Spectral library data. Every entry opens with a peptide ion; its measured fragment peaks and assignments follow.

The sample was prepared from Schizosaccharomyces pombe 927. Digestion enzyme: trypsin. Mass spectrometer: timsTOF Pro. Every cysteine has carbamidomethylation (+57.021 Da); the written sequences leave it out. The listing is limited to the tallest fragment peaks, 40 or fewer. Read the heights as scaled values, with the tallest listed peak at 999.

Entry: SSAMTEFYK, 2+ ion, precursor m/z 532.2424
252.098	73	?
254.162	75	?
270.108	70	?
272.125	90	?
282.077	66	?
314.181	96	?
331.207	106	?
332.207	150	?
333.121	213	?
344.131	69	?
357.251	179	?
425.235	95	?
457.239	84	?
500.286	176	?
558.347	70	?
559.326	276	?
586.288	292	y4
587.320	228	?
616.338	573	?
616.361	95	?
617.345	999	?
626.322	83	?
687.337	392	y5
703.395	156	?
729.424	366	?
730.431	693	?
734.392	142	?
739.411	64	?
740.421	87	?
796.439	65	?
813.467	375	?
818.376	249	y6
818.426	144	?
835.426	77	?
836.430	215	?
877.470	229	?
884.501	115	?
889.413	244	y7
894.485	269	?
958.493	82	?
Posterior probability: 99%

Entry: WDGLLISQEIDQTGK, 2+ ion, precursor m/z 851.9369
285.090	125	?
314.136	128	?
359.135	455	b3
416.221	97	?
426.215	247	?
444.226	329	a4
454.212	125	b4-H2O
455.194	161	?
472.216	264	b4
512.310	169	?
547.222	111	?
548.268	513	y5
554.272	94	?
557.308	368	a5
585.303	482	b5
614.125	94	?
661.349	305	y6
670.391	122	?
674.222	95	?
699.394	281	?
705.821	98	?
767.400	101	b7-H2O
791.395	174	?
820.455	97	?
843.457	99	?
918.452	265	y8
1005.454	386	?
1005.487	999	y9
1118.577	117	y10
1119.571	350	?
1166.133	105	?
1232.651	126	?
1640.841	192	?
1641.887	120	?
1665.817	197	?
1685.841	603	?
1701.846	398	?
1703.775	221	?
1703.866	726	?
1704.700	314	?
Posterior probability: 99%

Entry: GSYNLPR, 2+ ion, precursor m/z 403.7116
212.148	36	?
223.104	86	?
233.092	68	?
255.145	186	y2-NH3
272.171	210	y2
274.205	43	?
279.117	38	?
298.636	34	?
304.124	43	?
308.119	39	b3
341.183	40	?
356.227	36	?
374.238	40	?
375.676	36	?
385.255	250	y3
392.181	41	?
406.223	35	?
444.263	53	?
465.245	45	?
482.271	382	y4-NH3
483.250	35	?
499.298	999	y4
510.269	155	?
516.304	34	?
523.233	34	?
527.283	60	?
530.309	47	?
531.303	34	?
537.300	42	?
545.303	123	?
594.268	91	?
624.330	36	?
645.341	67	y5-NH3
647.336	115	?
650.321	49	?
662.340	50	?
662.363	438	y5
673.326	55	?
695.368	51	?
707.350	52	?
Posterior probability: 99%